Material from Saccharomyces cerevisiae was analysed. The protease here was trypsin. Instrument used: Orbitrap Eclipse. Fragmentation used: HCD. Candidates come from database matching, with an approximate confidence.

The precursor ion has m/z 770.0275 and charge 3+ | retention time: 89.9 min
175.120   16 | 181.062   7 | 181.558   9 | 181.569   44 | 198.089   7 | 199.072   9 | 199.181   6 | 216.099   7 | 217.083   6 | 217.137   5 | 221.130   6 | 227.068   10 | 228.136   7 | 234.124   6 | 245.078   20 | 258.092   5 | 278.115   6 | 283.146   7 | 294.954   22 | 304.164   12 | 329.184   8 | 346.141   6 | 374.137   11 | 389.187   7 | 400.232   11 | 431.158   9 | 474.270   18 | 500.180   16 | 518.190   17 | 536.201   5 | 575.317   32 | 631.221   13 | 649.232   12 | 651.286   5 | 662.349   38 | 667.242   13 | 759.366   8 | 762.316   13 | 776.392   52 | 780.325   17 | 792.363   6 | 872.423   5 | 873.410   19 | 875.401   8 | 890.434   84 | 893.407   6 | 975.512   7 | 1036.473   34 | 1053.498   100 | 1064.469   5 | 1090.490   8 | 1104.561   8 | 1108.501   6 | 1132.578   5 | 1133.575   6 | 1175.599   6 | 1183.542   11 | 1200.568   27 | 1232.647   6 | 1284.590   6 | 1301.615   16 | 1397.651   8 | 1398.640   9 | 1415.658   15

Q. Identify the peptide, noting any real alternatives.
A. EDFGSMLLNTFYNNSTK(+42.01)ER
Posterior probability: 99%

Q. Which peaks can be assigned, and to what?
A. 175.120 y1; 198.089 internal-NT-H2O; 216.099 internal-NT; 217.083 a2; 227.068 b2-H2O; 228.136 internal-LN; 245.078 b2; 278.115 internal-YN; 304.164 y2; 329.184 internal-LNT; 374.137 b3-H2O; 389.187 internal-GSML; 431.158 b4-H2O; 474.270 y3; 518.190 b5-H2O; 536.201 b5; 575.317 y4; 649.232 b6-H2O; 662.349 y5; 667.242 b6; 759.366 y6-NH3; 762.316 b7-H2O; 776.392 y6; 780.325 b7; 872.423 y7-H2O; 873.410 y7-NH3; 875.401 b8-H2O; 890.434 y7; 893.407 b8; 1036.473 y8-NH3; 1053.498 y8; 1090.490 b10-H2O; 1108.501 b10; 1183.542 y9-NH3; 1200.568 y9; 1284.590 y10-NH3; 1301.615 y10; 1397.651 y11-H2O; 1398.640 y11-NH3; 1415.658 y11

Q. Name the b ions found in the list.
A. b2, b5, b6, b7, b8 and b10.